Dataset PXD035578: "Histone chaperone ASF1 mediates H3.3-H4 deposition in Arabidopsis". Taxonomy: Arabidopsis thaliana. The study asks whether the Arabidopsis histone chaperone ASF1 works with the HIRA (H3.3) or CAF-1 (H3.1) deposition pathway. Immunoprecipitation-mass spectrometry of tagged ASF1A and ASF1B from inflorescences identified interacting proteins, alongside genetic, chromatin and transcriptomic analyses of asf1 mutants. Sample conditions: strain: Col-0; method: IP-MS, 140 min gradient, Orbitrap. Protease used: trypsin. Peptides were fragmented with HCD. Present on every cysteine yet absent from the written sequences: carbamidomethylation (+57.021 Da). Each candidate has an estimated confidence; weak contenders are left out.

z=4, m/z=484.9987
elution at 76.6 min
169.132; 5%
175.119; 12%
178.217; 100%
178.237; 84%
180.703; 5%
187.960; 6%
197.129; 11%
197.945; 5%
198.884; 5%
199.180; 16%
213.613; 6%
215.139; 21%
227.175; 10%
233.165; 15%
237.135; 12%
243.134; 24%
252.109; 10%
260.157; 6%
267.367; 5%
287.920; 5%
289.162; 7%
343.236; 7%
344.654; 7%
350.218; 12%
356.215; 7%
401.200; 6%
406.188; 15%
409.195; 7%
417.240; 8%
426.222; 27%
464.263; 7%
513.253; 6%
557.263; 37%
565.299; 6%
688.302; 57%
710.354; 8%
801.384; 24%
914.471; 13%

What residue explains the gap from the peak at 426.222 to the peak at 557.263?
Observed 131.041, residue mass 131.040, matched to methionine (M).

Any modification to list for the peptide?
None to report.

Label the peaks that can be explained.
  175.12 y1
  213.61 y3++
  289.16 y2
  344.65 y5++
  350.22 b3
  401.20 y6++
  409.20 y3-NH3
  426.22 y3
  464.26 b4
  513.25 y8-H2O++
  557.26 y4
  688.30 y5
  801.38 y6
  914.47 y7

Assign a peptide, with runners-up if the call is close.
IVHNTSELELLMMHNR 0.99

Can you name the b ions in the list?
b3 and b4.

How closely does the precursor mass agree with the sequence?
Calculated m/z 484.9987 implies an error of -0.1 ppm.

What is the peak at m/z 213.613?
The peak at m/z 213.613 is assigned to y3++, which represents the last 3 residues (HNR), charge 2+.